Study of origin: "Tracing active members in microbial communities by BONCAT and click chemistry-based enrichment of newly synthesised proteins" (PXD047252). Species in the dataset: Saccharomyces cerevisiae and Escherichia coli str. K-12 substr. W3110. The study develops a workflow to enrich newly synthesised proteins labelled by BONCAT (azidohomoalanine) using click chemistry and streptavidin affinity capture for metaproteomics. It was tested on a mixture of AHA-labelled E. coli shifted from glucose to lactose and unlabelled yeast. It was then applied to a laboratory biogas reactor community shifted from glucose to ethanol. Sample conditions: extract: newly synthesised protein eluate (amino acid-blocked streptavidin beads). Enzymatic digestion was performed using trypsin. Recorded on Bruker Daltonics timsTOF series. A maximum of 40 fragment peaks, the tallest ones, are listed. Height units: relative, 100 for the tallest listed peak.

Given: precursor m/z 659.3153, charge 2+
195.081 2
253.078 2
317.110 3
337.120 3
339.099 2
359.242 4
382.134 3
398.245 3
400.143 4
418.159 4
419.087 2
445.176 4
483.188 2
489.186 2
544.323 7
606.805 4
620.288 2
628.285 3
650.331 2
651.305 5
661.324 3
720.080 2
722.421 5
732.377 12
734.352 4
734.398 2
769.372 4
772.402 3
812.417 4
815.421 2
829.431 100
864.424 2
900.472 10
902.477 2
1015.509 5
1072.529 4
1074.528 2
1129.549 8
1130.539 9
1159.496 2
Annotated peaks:
317.110 int SGGD
359.242 y3
400.143 b5-H2O
418.159 b5
489.186 b6
544.323 y5
732.377 y7
812.417 y8-NH3
829.431 y8
900.472 y9
1015.509 y10
1072.529 y11
1129.549 y12
Top hit: TSGGDAPGMNAAIR (prob. 0.99)
Modified residues: none | Formula: C52H88N18O20S | Calculated mass: 1316.6143 Da | Matched intensity: 67% | From protein: ATP-dependent 6-phosphofructokinase isozyme 1 (pfkA, P0A797) | Protein positions: 9-22 | Taxon: Escherichia coli | Precursor neutral mass: 1316.616 Da | Specificity: one end was not made by the enzyme | Stretches of unproven order: T1-S2, G8-M9, N10-A11, A12-R14